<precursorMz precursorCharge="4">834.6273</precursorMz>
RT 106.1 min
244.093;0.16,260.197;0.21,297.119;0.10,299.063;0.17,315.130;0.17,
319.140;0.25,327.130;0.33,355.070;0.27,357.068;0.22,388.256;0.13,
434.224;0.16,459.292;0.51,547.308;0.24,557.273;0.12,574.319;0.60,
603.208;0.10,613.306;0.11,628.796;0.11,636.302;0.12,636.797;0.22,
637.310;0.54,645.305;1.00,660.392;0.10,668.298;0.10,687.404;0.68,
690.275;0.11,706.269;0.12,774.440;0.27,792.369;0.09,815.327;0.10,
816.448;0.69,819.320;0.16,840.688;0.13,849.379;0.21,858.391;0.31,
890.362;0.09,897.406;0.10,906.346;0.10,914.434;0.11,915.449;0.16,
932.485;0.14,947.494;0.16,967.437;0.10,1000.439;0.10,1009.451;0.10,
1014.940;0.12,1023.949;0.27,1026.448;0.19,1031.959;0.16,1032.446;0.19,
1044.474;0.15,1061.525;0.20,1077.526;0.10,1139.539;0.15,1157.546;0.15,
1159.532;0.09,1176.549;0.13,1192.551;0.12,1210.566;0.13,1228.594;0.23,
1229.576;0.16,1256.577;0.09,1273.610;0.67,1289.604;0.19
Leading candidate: ENAGGKETQELAKDEDM[+15.9949]AEPDNMEIDAQIK
Estimated probability: 98%
Formula: C135H219N37O57S2
Calculated monoisotopic mass: 3334.4817 Da
Intensity explained: 58%
Bond coverage: 18 of 29
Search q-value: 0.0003
Measured neutral mass: 3334.480 Da
Order taken from the database: E1-N2, G4-K6, E7-E10, K13-D16, M17-A18, I29-K30
Marked peaks:
816.448 y7
687.404 y6
1273.610 y11
574.319 y5
637.310 y11++
459.292 y4
327.130 int. PDN
858.391 b16++
1228.594 b12
260.197 y2
849.379 b16-H2O++
1061.525 y9
1026.448 b10-H2O
315.130 b3
947.494 y8
244.093 b2
1031.959 b19++
1157.546 b11
1139.539 b11-H2O
1044.474 b10
1210.566 b12-H2O
388.256 y3
840.688 b23+++
1176.549 y10
557.273 b6
628.796 y11-NH3++
297.119 b3-H2O
967.437 b18++
668.298 b7-H2O
897.406 b9-H2O
792.369 b15-NH3++
1159.532 y10-NH3
1256.577 y11-NH3

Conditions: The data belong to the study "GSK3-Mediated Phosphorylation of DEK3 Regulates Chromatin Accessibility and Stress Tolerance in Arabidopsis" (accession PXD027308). The sample comes from Arabidopsis thaliana. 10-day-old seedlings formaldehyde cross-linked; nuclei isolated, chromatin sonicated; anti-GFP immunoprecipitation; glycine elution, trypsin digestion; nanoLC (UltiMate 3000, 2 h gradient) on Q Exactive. Conditions of this sample: material: seedling nuclei; time: 10 days old; genotype: DEK3-GFP wild type; treatment: GFP immunoprecipitation; extract: anti-GFP pull-down of cross-linked nuclear extract. The peptides result from digestion with trypsin. MS/MS on Q Exactive, fragmentation by HCD.